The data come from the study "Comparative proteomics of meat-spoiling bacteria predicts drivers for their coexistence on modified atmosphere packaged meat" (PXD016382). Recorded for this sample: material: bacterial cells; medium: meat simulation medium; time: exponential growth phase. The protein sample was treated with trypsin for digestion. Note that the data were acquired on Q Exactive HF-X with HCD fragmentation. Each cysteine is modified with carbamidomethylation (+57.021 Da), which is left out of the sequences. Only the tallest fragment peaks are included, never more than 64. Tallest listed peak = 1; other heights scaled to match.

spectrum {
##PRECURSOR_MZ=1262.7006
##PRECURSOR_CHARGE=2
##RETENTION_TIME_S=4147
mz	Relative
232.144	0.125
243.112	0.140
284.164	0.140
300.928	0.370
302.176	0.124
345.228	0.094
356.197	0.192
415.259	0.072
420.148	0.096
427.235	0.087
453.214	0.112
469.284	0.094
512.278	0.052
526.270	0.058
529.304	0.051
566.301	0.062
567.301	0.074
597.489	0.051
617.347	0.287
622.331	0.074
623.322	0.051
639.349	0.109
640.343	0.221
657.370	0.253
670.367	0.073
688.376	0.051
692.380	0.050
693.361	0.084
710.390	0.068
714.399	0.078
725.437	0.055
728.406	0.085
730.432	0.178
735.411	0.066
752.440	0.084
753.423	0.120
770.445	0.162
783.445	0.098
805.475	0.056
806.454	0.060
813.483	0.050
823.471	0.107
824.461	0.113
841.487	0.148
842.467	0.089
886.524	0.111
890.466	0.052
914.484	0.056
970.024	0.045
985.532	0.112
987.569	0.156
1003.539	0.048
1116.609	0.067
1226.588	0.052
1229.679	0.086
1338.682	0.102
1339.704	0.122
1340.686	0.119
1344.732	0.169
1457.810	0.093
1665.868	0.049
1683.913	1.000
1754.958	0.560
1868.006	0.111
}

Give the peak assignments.
232.144: y2 +GR, 345.228: y3 +L, 617.347: y6 +SNA, 730.432: y7 +I, 886.524: y9 +GV, 987.569: y10 +T, 1116.609: y11 +E, 1229.679: y12 +L, 1344.732: y13 +D, 1457.810: y14 +L, 1683.913: y16 +PE, 842.467: y16^2, 1754.958: y17 +A, 1868.006: y18 +I, 302.176: b3 +STL, 415.259: b4 +L, 529.304: b5 +N, 657.370: b6 +Q, 770.445: b7 +I, 841.487: b8 +A, 1665.868: y16-H2O, 284.164: b3-H2O, 512.278: b5-NH3, 639.349: b6-H2O, 640.343: b6-NH3, 752.440: b7-H2O, 753.423: b7-NH3, 823.471: b8-H2O, 824.461: b8-NH3, 243.112: int(NQ), 356.197: int(LNQ), 427.235: int(NQIA), 469.284: int(LLNQ)

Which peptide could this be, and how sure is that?
  STLLNQIAPELDLETGVISNALGR (confidence 0.99)